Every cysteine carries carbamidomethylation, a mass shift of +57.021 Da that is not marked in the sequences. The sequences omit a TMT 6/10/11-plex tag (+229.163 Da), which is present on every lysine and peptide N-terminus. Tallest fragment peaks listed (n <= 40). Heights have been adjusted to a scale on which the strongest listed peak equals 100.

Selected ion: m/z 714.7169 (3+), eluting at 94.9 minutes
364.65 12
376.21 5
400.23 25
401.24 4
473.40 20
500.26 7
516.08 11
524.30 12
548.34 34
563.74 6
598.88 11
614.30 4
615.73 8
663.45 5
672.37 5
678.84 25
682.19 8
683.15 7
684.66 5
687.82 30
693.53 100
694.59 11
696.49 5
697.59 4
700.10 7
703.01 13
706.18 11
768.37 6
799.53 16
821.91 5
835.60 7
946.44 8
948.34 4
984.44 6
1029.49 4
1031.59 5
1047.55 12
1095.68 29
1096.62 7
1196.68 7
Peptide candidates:
  AAQNNAFTPAM[Oxidation]IHEILR: 90%
Mods: oxidation on M11 | Molecular formula: C91[13C]4H153N26[15N]O27S | Monoisotopic mass: 2141.1254 Da | Precursor mass error: +1.6 ppm | Explained intensity: 37% | Taxon: Paratrimastix pyriformis
Interpreted peaks: [(548.34, "y9++"), (1095.68, "y9"), (799.53, "b6"), (364.65, "b5++"), (524.30, "b8++"), (1047.55, "b8"), (598.88, "y10++"), (946.44, "b7"), (682.19, "b11++"), (1096.62, "y9 isotope"), (1196.68, "y10"), (500.26, "b3"), (984.44, "b16++"), (821.91, "y14++"), (663.45, "y11-H2O++"), (672.37, "y11++"), (614.30, "b4"), (1029.49, "b8-H2O")]

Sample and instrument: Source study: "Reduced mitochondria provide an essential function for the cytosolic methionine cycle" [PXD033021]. Material from Paratrimastix pyriformis was analysed. Peptides were generated by digestion with trypsin. Instrument: Orbitrap Fusion, CID. Fragment m/z values are accurate only to about 0.5.